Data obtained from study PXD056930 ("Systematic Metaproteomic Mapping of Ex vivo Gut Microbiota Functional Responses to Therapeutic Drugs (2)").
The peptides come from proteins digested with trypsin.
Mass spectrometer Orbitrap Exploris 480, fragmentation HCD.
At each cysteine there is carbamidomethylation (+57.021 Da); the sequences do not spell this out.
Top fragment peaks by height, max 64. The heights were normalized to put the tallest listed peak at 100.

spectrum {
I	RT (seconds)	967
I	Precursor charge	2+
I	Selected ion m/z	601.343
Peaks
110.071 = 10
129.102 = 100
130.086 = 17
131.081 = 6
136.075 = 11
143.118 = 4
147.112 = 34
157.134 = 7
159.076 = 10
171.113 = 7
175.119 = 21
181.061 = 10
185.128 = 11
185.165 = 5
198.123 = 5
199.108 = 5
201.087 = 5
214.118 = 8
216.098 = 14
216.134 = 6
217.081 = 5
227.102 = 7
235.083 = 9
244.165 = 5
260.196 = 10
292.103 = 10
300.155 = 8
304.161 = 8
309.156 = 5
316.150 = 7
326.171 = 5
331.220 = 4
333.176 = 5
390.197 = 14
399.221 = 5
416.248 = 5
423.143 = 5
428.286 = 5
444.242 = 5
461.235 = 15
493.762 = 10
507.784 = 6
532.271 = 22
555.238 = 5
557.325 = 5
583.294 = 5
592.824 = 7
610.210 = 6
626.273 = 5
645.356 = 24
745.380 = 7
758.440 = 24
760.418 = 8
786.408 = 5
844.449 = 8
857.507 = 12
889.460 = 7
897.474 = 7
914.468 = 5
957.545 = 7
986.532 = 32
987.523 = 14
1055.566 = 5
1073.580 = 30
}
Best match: KSEVILAAGGEK
P(correct): 99%
Monoisotopic mass: 1200.6714 Da
Intensity explained: 49%
Cleavages seen: 10 of 11
Neutral mass: 1200.671 Da
Order not shown by the fragments: G10-E11
Annotation: y1-H2O 129.10 | y1-NH3 130.09 | y1 147.11 | b2-H2O 198.12 | b2-NH3 199.11 | b2 216.13 | y3-NH3 316.15 | y3 333.18 | y4 390.20 | a4 416.25 | b4 444.24 | y5 461.24 | y6 532.27 | b5 557.33 | parent-NH3++ 592.82 | y7 645.36 | y8 758.44 | y9 857.51 | b11 1055.57 | y11 1073.58